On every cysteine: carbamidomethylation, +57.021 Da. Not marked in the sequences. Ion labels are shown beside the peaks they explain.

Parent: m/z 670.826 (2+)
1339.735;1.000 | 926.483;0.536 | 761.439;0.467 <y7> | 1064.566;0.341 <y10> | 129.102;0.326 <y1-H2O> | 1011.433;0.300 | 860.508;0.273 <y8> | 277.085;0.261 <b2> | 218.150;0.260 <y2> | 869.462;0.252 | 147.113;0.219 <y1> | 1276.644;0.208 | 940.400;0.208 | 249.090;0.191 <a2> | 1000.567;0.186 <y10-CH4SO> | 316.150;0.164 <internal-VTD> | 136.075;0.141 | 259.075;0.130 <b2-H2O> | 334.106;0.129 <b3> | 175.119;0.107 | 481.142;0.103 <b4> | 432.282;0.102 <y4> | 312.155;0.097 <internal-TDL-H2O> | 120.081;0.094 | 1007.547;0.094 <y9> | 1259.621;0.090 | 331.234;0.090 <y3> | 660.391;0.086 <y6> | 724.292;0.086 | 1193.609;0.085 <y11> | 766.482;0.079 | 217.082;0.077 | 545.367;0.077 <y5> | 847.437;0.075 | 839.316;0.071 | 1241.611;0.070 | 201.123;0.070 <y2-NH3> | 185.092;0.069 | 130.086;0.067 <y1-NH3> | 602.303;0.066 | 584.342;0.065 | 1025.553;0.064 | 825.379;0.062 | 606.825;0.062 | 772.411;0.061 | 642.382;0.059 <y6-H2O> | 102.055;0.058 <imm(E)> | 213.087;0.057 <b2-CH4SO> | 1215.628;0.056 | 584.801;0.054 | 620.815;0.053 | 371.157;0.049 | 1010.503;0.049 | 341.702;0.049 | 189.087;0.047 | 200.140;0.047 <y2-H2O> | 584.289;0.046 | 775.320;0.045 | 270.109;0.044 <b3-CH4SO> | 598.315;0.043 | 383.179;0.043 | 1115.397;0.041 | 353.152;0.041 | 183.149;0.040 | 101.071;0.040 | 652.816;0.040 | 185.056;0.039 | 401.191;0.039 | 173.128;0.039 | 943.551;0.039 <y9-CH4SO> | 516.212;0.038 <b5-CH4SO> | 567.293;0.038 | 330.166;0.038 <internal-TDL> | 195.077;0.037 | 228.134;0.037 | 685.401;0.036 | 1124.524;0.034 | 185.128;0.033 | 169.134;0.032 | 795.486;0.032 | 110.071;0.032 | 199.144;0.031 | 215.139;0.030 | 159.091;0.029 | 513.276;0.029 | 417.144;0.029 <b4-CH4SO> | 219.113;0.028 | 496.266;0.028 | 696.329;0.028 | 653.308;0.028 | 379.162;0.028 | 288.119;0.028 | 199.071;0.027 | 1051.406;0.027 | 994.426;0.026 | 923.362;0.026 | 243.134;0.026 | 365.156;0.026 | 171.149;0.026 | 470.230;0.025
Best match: M(+15.99)EGM(+15.99)VTDLTLAK [0.99]
Chemical formula: C55H97N13O21S2; Intensity explained: 43%; Bonds covered: 11 of 11; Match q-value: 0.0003; Neutral mass: 1339.637 Da; Residues whose order the peaks leave open: none

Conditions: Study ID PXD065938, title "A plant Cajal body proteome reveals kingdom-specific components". Sample organism: Nicotiana benthamiana. Sample conditions: material: leaf nuclear fractions and isolated Cajal bodies; extract: fluorescence-activated sorted nuclei and particles, crosslink reversed; method: label-free, Orbitrap Exploris 480, top20 HCD; pooled peak list. Digestion enzyme: trypsin. Where isotope peaks gave a fragment's charge, it was converted to its singly charged m/z.